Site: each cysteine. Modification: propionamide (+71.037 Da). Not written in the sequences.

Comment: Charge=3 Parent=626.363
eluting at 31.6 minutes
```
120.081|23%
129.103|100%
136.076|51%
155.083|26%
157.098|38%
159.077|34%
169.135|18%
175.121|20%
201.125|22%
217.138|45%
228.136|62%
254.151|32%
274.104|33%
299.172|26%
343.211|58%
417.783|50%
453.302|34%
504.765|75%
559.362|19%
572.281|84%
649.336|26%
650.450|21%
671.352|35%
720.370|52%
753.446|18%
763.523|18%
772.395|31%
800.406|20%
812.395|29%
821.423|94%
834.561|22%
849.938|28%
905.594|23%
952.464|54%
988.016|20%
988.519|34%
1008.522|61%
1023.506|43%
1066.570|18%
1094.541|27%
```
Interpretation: LRPVLALAAAETVGGDPAR
Confidence: 90%
Theoretical neutral mass: 1876.0530 Da | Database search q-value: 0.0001 | Measured neutral mass: 1876.067 Da
Peak labels:
ion	m/z
y1	175.121
y3	343.211
y6	572.281
y7	671.352
y8	772.395
b7	763.523
b8	834.561
b8++	417.783
b9	905.594
b9++	453.302

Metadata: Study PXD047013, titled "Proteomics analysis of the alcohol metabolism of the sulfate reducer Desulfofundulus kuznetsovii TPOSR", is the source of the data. The sample derives from Desulfofundulus sp. TPOSR. Sample details: strain: TPOSR (DSM 110707); genome: GCF_011393055.1; material: cells; treatment: lactate (20 mM) as electron donor; time: mid-exponential phase. The protein sample was treated with trypsin for digestion. The mass spectrometer used was Orbitrap Exploris 480, with HCD as the fragmentation method.